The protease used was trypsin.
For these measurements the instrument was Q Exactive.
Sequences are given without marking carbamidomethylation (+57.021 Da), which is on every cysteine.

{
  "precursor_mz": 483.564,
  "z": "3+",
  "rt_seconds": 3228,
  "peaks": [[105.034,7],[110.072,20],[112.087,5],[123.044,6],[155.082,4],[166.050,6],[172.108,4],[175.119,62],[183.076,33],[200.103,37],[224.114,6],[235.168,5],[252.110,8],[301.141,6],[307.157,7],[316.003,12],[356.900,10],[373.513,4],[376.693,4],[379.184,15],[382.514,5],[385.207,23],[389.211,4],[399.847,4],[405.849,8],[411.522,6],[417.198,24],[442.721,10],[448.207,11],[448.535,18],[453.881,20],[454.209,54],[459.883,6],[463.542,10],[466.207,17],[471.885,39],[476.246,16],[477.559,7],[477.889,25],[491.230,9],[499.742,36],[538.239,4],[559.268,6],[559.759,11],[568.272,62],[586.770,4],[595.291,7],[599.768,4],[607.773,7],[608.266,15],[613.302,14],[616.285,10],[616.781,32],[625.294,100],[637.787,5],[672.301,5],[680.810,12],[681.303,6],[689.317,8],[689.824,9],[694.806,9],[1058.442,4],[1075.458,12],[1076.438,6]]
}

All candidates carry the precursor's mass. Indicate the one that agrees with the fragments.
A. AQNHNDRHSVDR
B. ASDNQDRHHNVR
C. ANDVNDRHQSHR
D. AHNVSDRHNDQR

Option A: AQNHNDRHSVDR.

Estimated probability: 0.99
Peak labels: 625.294 is y(10)++, 568.272 is y(9)++, 175.119 is y(1), 200.103 is b(2), 499.742 is y(8)++, 183.076 is b(2)-NH3, 616.781 is y(10)-NH3++, 477.889 is precursor-NH3+++, 417.198 is y(10)+++, 385.207 is y(6)++, 110.072 is imm(H), 476.246 is y(4), 379.184 is y(9)+++, 613.302 is y(5), 680.810 is y(11)-NH3++, 559.759 is y(9)-NH3++, 616.285 is y(10)-H2O++, 442.721 is y(7)++, 689.824 is y(11)++ 13C, 491.230 is y(8)-NH3++, 689.317 is y(11)++, 252.110 is internal NH, 477.559 is precursor-H2O+++, 595.291 is y(5)-H2O, 307.157 is y(5)++, 459.883 is y(11)+++, 559.268 is y(9)-H2O++, 224.114 is internal NH-CO, 112.087 is imm(R-NH3), 637.787 is b(11)++, 389.211 is y(3), 172.108 is a(2), 376.693 is y(6)-NH3++